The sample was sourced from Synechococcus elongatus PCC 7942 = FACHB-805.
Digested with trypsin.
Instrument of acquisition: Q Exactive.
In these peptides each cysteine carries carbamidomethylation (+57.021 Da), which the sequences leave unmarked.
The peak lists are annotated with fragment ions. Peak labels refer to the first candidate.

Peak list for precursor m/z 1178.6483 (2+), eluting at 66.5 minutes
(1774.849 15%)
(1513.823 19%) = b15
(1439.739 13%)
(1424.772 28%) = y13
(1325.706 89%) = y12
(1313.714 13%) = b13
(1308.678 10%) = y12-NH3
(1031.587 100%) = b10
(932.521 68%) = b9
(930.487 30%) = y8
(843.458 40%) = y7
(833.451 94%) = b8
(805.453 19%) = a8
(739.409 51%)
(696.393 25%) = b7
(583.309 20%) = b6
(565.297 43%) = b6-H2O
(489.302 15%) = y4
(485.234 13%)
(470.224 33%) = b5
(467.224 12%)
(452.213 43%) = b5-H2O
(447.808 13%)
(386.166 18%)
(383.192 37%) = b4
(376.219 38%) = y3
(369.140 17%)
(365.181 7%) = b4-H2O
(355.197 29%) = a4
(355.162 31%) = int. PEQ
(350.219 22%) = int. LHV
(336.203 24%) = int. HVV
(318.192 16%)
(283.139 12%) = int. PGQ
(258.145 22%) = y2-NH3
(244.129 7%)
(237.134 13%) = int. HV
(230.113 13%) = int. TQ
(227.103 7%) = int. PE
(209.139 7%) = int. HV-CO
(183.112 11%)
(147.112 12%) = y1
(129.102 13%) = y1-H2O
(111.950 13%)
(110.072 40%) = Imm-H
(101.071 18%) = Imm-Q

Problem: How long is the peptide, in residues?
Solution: It contains 22 residues.

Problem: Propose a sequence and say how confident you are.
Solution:
1. [-17.0265]-QASISILHVVPGQISPEQLTQK	near certain

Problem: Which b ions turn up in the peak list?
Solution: b4, b5, b6, b7, b8, b9, b10, b13 and b15.

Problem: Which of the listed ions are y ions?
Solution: y1, y3, y4, y7, y8, y12 and y13.

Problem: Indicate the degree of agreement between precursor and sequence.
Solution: Expected m/z 1178.6472; deviation +0.9 ppm.

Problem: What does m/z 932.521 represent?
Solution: The identity of the m/z 932.521 peak is b9: the first 9 residues (QASISILHV), charge 1+.